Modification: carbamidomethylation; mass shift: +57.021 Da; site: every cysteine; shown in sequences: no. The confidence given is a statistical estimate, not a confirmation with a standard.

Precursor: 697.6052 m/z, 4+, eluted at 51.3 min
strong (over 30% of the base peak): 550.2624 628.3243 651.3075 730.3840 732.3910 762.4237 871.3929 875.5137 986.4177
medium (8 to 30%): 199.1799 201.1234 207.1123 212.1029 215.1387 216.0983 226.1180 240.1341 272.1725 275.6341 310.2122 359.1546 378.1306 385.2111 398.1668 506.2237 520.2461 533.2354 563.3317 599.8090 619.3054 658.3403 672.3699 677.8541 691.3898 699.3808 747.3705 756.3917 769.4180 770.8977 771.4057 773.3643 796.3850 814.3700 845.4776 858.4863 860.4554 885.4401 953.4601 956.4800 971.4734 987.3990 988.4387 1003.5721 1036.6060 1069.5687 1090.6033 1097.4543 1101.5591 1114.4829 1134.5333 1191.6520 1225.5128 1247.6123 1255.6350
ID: AEKETVDPTYLWVGPNEKPLSGSNR, probability 0.99
Modifications: none
Monoisotopic mass: 2786.3875 Da
Error: +1.5 ppm
Explained intensity: 26%
Backbone bonds with an ion: 12 of 24
Order not fixed by the main ion series: A1-V6, P8-T9, N16-E17, P19-L20, S21-R25
Fragment assignments:
520.2461 y5
730.3840 y7
858.4863 y8
1101.5591 y10
599.8090 y11^2
1255.6350 y12
628.3243 y12^2
677.8541 y13^2
770.8977 y14^2
658.3403 b6
773.3643 b7
971.4734 b9
1134.5333 b10
1247.6123 b11
953.4601 b9-H2O
398.1668 internal-GPNE
771.4057 y14^2 13C

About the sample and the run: In terms of species, the sample is from Ovis aries. Washed sperm lysed in urea buffer, acetone-precipitated, reduced with DTT, alkylated with iodoacetamide, trypsin digested, C18 desalted; nano-UHPLC C18 with 170 min gradient, Q Exactive Plus, positive-mode DDA top-20 HCD, technical duplicates. Sample conditions: strain: hair sheep. Digestion enzyme: trypsin. Note that the instrument was Q Exactive Plus.